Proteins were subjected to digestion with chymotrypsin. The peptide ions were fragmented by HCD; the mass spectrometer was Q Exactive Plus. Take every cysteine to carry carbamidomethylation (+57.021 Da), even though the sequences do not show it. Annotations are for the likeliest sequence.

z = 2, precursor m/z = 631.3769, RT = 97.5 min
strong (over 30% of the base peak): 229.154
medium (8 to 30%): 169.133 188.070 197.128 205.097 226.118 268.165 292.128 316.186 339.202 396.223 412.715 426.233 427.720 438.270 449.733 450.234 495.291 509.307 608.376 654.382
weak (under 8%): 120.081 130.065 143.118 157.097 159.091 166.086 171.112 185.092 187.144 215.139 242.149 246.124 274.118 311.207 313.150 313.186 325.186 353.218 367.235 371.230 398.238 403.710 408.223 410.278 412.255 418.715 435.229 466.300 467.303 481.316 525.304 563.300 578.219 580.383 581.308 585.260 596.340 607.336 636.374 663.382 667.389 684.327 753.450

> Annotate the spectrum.
- a2+, 143.12
- b2+, 171.11
- PGA internal, 226.12
- y2+, 229.15
- VAA internal, 242.15
- b3+, 268.17
- y3+, 316.19
- AVPG internal, 325.19
- PVAA internal, 339.20
- b4+, 367.24
- a5+, 410.28
- PGALS internal, 426.23
- b5+, 438.27
- a6+, 481.32
- b6+, 509.31
- a7+, 580.38
- b7+, 608.38
- y7-H2O+, 636.37
- y7+, 654.38
- y8+, 753.45

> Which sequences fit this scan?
{"GLPVAAVPGALSPL": "confident"}

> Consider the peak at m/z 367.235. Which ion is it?
m/z 367.235 = b4+; the first 4 residues (GLPV), charge 1+.

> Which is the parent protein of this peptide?
Isoform 3 of Polypyrimidine tract-binding protein 2 (PTBP2, Q9UKA9-3), residues 302 to 315.

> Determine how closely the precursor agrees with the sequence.
Calculated m/z: 631.3794; error: -3.9 ppm.